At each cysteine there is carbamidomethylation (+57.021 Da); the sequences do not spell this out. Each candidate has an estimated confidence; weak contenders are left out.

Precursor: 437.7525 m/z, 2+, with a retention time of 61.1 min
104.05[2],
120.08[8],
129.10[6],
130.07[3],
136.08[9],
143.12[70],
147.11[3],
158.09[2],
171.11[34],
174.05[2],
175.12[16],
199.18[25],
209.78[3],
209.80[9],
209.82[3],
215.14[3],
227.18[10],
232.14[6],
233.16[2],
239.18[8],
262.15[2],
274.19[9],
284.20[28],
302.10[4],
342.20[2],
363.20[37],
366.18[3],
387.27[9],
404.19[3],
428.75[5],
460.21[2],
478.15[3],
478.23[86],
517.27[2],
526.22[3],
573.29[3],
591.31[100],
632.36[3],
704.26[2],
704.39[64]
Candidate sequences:
#1 IVALTDSR | weak
#2 IVAITDSR | weak
Precursor neutral mass: 873.490 Da
Peak labels (first sequence):
m/z 175.12: y1
m/z 262.15: y2
m/z 478.23: y4
m/z 591.31: y5
m/z 284.20: b3
m/z 158.09: y1-NH3
m/z 460.21: y4-H2O
m/z 573.29: y5-H2O
m/z 428.75: parent-H2O^2
m/z 143.12: int. VA-CO
m/z 171.11: int. VA
m/z 215.14: int. LT

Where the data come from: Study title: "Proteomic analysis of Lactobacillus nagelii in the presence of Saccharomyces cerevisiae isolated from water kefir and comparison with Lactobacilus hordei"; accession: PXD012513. Recorded for this sample: organism: Liquorilactobacillus hordei; strain: TMW 1.1822; material: whole culture cells; treatment: none (single culture); time: 10 hour; medium: water kefir medium. The enzyme used for digestion was trypsin. Fragmentation: HCD; instrument: Q Exactive HF.